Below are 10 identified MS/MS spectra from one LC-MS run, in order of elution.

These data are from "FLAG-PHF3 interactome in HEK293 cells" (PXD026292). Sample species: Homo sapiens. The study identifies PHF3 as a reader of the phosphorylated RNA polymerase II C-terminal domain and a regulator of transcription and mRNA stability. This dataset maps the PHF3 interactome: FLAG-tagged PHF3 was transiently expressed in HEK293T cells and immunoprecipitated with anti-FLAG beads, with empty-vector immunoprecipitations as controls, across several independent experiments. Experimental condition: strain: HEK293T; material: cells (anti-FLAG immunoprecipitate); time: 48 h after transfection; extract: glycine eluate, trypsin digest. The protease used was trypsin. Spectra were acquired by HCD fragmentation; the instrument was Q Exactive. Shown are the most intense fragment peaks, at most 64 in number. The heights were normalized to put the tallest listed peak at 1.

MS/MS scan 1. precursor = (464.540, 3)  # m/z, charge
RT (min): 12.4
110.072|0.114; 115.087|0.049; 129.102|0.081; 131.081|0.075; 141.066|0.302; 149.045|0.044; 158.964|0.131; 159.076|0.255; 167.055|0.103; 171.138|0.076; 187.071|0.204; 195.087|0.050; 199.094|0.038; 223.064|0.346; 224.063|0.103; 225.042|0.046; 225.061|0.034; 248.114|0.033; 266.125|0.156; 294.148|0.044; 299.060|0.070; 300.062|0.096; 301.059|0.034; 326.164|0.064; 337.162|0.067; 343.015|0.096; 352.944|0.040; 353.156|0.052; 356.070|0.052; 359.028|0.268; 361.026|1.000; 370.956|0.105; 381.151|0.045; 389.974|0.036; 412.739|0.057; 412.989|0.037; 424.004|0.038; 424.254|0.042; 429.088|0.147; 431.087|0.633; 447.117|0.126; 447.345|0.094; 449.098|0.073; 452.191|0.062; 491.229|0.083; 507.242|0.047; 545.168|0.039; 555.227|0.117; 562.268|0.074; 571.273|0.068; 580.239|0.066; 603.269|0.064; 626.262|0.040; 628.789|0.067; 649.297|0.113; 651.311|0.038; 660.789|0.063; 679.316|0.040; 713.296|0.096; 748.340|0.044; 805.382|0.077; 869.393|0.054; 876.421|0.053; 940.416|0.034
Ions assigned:
110.072  Imm-H
129.102  y1-H2O
159.076  a2
187.071  b2
294.148  y2
452.191  b5
491.229  y4-CH4SO
555.227  y4
562.268  y5-CH4SO
571.273  y12-CH4SO^2
580.239  b7
603.269  y12^2
626.262  y5
628.789  y13-CH4SO^2
649.297  y6-CH4SO
660.789  y13^2
679.316  b8
713.296  y6
748.340  b9-H2O
805.382  y8-CH4SO
869.393  y8
876.421  y9-CH4SO
940.416  y9
Ranking:
  ADAGHAGVSANM(+15.99)M(+15.99)K	99%
Modifications: oxidation on M12 and oxidation on M13
Intensity explained: 28%
Order taken from the database: A3-H5, N11-M12, M13-K14

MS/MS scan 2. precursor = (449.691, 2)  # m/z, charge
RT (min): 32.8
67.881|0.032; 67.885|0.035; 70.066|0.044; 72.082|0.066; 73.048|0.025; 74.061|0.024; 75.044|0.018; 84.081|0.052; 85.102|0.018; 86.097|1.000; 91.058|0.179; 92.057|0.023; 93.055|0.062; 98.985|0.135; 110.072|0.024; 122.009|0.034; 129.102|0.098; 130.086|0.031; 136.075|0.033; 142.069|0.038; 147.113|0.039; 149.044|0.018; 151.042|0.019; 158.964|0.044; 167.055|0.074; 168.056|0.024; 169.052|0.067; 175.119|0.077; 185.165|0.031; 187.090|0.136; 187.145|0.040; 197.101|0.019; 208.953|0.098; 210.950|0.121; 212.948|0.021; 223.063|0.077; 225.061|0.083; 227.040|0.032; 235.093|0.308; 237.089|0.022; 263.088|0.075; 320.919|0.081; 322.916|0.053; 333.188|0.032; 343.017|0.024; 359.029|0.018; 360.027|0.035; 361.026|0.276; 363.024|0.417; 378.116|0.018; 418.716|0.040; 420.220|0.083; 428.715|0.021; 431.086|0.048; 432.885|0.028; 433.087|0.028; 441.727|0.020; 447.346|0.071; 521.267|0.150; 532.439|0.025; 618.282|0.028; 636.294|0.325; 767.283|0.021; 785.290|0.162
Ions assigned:
74.061  Imm-T
86.097  Imm-L/I
175.119  y1
235.093  a2
263.088  b2
333.188  y3
378.116  b3
420.220  y4
521.267  y5
618.282  y6-H2O
636.294  y6
767.283  y7-H2O
785.290  y7
Ranking:
  LC(+45.99)DTSSAR	99%
Modifications: methylthio (MMTS) blocking on C2
Intensity explained: 43%
Order taken from the database: S6-A7

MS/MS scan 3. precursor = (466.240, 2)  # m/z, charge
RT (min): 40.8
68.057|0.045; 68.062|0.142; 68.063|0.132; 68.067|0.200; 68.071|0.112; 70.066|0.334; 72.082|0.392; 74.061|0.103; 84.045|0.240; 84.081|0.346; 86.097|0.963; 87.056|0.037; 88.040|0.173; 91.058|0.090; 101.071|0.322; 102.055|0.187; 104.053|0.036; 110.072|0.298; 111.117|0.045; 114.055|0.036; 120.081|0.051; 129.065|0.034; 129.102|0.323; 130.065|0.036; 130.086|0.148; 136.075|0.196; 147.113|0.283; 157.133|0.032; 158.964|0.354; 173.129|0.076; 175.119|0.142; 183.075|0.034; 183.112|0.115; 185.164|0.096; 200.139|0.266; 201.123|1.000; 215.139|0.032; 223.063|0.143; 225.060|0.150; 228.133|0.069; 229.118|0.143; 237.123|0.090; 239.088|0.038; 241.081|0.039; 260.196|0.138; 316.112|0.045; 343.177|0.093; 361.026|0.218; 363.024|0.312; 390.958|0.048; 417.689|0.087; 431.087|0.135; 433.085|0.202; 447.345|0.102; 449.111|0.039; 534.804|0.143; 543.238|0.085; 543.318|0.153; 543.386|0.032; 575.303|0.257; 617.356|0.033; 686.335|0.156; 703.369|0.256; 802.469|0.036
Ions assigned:
84.045  Imm-E-H2O
84.081  Imm-K-NH3
86.097  Imm-L/I
88.040  a1
101.071  Imm-Q
102.055  Imm-E
129.102  y1-H2O
130.086  y1-NH3
147.113  y1
201.123  a2
229.118  b2
260.196  y2
316.112  int GEE
343.177  y6-H2O^2
543.238  b5
575.303  y5
686.335  y6-NH3
Ranking:
  DLQGEEIK	99%
Modifications: none
Intensity explained: 46%
Order taken from the database: D1-L2, G4-E5

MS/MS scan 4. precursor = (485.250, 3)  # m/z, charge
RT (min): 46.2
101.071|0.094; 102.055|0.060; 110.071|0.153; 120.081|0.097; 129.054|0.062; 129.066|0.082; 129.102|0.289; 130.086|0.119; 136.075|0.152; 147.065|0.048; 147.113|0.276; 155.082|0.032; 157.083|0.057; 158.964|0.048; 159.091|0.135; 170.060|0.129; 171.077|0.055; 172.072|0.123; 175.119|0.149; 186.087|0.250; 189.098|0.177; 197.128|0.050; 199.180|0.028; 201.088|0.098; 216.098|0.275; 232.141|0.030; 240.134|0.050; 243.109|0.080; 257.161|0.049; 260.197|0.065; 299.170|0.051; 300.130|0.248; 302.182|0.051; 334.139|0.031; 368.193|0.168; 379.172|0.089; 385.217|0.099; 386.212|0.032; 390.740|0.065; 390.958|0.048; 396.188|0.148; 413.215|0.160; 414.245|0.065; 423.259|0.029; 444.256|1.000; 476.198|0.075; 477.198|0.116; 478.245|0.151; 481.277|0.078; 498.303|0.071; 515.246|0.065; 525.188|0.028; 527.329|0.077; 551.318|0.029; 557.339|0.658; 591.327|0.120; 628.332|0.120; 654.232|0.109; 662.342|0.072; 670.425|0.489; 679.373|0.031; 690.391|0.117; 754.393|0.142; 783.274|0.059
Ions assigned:
101.071  Imm-Q
102.055  Imm-E
120.081  b2-H2O^2
129.102  y1-H2O
130.086  y1-NH3
136.075  Imm-Y
147.113  y1
240.134  b2-NH3
257.161  b2
260.197  y2
368.193  b3-H2O
423.259  y3
515.246  b4
551.318  y4
628.332  b5
679.373  y5
Ranking:
  KQEELM(+15.99)QQYLK	99%
Modifications: oxidation on M6
Intensity explained: 21%
Order taken from the database: K1-Q2
Probably mixed in: GGGQIIPTAR, charge 2, m/z 485.28; its peaks: b3 172.072, y1 175.119, b4 300.130, b5 413.215, y4 444.256, y5 557.339, y6 670.425

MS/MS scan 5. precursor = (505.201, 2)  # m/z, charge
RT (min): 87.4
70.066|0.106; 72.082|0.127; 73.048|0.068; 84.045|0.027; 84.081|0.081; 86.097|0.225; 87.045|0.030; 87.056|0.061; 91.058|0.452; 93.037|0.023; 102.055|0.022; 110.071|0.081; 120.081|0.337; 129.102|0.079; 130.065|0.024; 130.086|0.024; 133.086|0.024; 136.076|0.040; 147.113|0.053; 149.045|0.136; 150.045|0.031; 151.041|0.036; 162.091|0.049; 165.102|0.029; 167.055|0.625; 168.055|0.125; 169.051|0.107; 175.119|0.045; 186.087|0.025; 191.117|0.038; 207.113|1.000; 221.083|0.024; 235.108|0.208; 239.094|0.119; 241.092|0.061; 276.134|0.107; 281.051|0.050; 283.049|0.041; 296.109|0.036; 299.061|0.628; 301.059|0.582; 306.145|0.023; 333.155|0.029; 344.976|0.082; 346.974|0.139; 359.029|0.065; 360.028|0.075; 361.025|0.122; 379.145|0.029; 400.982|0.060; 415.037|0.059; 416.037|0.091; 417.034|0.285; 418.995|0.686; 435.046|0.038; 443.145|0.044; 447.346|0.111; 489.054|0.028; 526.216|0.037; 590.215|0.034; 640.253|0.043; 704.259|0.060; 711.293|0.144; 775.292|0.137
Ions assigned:
84.081  Imm-K-NH3
87.056  Imm-N
120.081  Imm-F
129.102  y1-H2O
130.086  y1-NH3
147.113  y1
207.113  a2
235.108  b2
296.109  y2
306.145  b3
333.155  int FAN
379.145  y3-CH4SO
443.145  y3
526.216  y4-CH4SO
590.215  y4
640.253  y5-CH4SO
704.259  y5
711.293  y6-CH4SO
775.292  y6
Ranking:
  SFANFM(+15.99)C(+45.99)K	99%
Modifications: oxidation on M6 and methylthio (MMTS) blocking on C7
Intensity explained: 29%
Order taken from the database: S1-F2

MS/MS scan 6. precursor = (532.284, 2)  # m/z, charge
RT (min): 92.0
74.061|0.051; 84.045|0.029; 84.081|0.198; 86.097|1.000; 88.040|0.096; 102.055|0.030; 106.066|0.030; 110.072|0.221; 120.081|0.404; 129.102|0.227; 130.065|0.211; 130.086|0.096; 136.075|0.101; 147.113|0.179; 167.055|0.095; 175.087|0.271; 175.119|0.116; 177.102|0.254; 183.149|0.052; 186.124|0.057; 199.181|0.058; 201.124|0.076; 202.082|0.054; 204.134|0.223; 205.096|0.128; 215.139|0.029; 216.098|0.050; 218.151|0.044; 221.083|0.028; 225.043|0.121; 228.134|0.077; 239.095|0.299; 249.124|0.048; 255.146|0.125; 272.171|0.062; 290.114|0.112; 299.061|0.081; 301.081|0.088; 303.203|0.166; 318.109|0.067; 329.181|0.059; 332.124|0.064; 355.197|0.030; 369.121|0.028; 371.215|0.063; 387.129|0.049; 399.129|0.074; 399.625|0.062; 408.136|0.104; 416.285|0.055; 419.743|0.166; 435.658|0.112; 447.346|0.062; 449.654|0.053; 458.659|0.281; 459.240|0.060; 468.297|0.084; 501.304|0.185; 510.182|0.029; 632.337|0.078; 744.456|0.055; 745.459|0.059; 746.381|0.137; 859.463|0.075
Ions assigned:
84.081  Imm-K-NH3
86.097  Imm-L/I
120.081  Imm-F
129.102  y1-H2O
130.086  y1-NH3
147.113  y1
177.102  a2
201.124  y2-NH3
205.096  b2
218.151  y2
355.197  int PSVA
501.304  y5
632.337  y6
746.381  y7
859.463  y8
Ranking:
  GFINMPSVAK	99%
Modifications: none
Intensity explained: 41%
Order taken from the database: G1-F2, P6-V8

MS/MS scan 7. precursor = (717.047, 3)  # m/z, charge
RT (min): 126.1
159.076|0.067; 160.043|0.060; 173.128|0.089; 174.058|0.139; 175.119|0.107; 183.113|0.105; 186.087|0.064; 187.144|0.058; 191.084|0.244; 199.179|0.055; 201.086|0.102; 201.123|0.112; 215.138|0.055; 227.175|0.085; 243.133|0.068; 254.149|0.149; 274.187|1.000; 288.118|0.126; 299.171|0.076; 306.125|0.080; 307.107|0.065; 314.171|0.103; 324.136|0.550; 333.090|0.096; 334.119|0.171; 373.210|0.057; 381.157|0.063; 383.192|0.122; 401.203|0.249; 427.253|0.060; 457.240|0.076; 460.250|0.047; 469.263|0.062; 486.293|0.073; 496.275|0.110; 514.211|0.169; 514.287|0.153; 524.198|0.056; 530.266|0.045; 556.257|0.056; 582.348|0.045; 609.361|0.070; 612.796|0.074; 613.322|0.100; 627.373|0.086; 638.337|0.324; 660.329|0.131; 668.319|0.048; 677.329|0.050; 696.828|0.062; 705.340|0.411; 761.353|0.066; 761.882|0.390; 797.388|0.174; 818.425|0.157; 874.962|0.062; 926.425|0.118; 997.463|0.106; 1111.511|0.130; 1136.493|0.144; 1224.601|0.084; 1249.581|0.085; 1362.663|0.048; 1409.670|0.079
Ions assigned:
159.076  int SA
173.128  a2
175.119  y1
183.113  b2-H2O
186.087  int GQ
199.179  int LL-CO
201.086  int AE
201.123  b2
215.138  int EL-CO
227.175  int LL
243.133  int EL
254.149  b3-H2O
274.187  y2
288.118  int SAE
299.171  int LGQ
314.171  int AEL
373.210  a4
383.192  b4-H2O
401.203  b4
427.253  int AELL
460.250  y4
486.293  a5
496.275  b5-H2O
514.287  b5
556.257  y10^2
609.361  b6-H2O
612.796  y11^2
627.373  b6
660.329  y6
668.319  y12-NH3^2
696.828  y13-NH3^2
705.340  y13^2
761.882  y14^2
797.388  y7
818.425  y15^2
874.962  y16^2
926.425  y8
997.463  y9
1111.511  y10
1224.601  y11
1409.670  y13
Ranking:
  LSAELLLGQLNAEHAEADVR	99%
Modifications: none
Intensity explained: 66%
Order taken from the database: L1-S2, A3-E4, G8-Q9, A15-E16, A17-D18

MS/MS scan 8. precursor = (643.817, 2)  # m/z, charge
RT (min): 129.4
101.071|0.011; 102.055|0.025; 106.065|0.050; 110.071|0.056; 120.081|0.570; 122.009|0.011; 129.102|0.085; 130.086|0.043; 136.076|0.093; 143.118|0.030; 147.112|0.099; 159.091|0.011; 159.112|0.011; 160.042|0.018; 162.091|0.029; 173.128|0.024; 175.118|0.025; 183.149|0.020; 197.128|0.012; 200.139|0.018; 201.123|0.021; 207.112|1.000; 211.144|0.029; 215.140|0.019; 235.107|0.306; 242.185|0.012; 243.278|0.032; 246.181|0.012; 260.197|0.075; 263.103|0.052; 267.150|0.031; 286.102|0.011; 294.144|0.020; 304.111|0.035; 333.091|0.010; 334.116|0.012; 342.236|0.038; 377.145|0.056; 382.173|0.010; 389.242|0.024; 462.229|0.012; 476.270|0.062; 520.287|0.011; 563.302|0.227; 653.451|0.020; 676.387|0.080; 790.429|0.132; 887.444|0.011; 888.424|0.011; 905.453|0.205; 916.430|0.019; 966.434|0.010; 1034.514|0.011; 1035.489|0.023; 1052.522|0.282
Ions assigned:
102.055  Imm-E
120.081  Imm-F
129.102  y1-H2O
130.086  y1-NH3
147.112  y1
173.128  int IS-CO
201.123  int IS
207.112  a2
235.107  b2
242.185  y2-H2O
260.197  y2
263.103  int FD
286.102  int SSE-H2O
304.111  int SSE
377.145  int FDN
382.173  b3
389.242  y3
476.270  y4
563.302  y5
676.387  y6
790.429  y7
887.444  y8-H2O
888.424  y8-NH3
905.453  y8
1034.514  y9-H2O
1035.489  y9-NH3
1052.522  y9
Ranking:
  SFFDNISSELK	99%
Modifications: none
Intensity explained: 84%
Order taken from the database: S1-F2

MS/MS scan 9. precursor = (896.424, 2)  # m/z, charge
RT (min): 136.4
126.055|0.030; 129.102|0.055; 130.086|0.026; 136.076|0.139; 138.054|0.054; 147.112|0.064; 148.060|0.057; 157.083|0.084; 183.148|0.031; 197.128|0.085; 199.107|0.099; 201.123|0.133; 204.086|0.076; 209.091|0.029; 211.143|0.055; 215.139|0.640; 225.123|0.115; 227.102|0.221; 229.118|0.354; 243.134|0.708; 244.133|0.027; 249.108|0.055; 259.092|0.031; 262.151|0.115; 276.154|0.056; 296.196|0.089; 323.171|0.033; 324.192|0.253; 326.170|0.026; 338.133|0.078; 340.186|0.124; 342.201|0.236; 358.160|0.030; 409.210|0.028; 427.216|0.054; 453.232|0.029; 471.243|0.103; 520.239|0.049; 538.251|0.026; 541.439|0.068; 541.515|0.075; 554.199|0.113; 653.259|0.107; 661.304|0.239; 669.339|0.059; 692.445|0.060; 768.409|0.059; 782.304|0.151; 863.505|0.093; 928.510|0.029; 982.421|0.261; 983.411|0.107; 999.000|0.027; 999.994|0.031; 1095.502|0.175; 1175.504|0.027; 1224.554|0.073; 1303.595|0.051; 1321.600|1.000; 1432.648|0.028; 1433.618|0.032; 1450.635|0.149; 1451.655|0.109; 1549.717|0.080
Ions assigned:
129.102  y1-H2O
130.086  y1-NH3
147.112  y1
199.107  int EP-CO
201.123  int LS
209.091  int EP-H2O
215.139  a2
225.123  b2-H2O
227.102  int EP
229.118  int VE
243.134  b2
259.092  int EE
276.154  y2
324.192  b3-H2O
326.170  int VEP
340.186  int PEL
342.201  b3
427.216  int PELS
453.232  b4-H2O
471.243  b4
554.199  y4
653.259  y5
661.304  y11^2
669.339  int PELSIE
782.304  y6
982.421  y8
1095.502  y9
1224.554  y10
1303.595  y11-H2O
1321.600  y11
1432.648  y12-H2O
1433.618  y12-NH3
1450.635  y12
1549.717  y13
Ranking:
  EIVEPELSIEVC(+45.99)EEK	99%
Modifications: methylthio (MMTS) blocking on C12
Intensity explained: 76%
Order taken from the database: E1-I2, S8-I9, C12-E13

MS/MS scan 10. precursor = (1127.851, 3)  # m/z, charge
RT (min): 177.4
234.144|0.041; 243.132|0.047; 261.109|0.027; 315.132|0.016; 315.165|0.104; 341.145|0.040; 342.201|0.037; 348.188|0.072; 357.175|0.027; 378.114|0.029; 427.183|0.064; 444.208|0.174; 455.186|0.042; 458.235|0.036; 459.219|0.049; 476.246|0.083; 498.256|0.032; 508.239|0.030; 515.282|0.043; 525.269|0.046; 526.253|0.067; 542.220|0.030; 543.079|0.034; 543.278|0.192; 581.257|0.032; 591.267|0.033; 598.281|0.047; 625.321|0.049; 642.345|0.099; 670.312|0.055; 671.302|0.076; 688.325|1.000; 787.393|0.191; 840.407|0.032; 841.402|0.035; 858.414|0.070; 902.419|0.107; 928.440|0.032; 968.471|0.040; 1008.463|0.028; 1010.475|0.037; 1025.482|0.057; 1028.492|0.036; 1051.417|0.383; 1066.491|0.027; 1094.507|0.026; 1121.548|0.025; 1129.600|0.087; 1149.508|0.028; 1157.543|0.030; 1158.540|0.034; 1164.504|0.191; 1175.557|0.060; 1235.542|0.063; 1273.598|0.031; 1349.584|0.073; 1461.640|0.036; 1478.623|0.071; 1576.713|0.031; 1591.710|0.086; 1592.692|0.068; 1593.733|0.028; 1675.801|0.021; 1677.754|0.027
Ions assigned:
234.144  y2
243.132  int LE
315.132  int ENA
315.165  b3
341.145  int PDQ
342.201  int LEV
348.188  y3
357.175  int NLE
378.114  int IC(+45.99)D
427.183  b4-NH3
444.208  b4
455.186  int PDQN
458.235  y4-H2O
459.219  y4-NH3
476.246  y4
515.282  a5
525.269  b5-H2O
526.253  b5-NH3
542.220  int PDQNS
543.278  b5
591.267  y5
625.321  b6-NH3
642.345  b6
670.312  y6-H2O
671.302  y6-NH3
688.325  y6
787.393  y7
840.407  b8-H2O
841.402  b8-NH3
858.414  b8
902.419  y8
1028.492  b10-H2O
1051.417  y9
1066.491  y19^2
1164.504  y10
1175.557  b11-H2O
1235.542  y11
1349.584  y12
1478.623  y13
1591.710  y14
1677.754  b16
Ranking:
  SNLEVVDTSTFGPESNILENAIC(+45.99)DVPDQNSK	99%
Modifications: methylthio (MMTS) blocking on C23
Intensity explained: 83%
Order taken from the database: S1-L3, D7-T8, S9-G12, P13-N16, S30-K31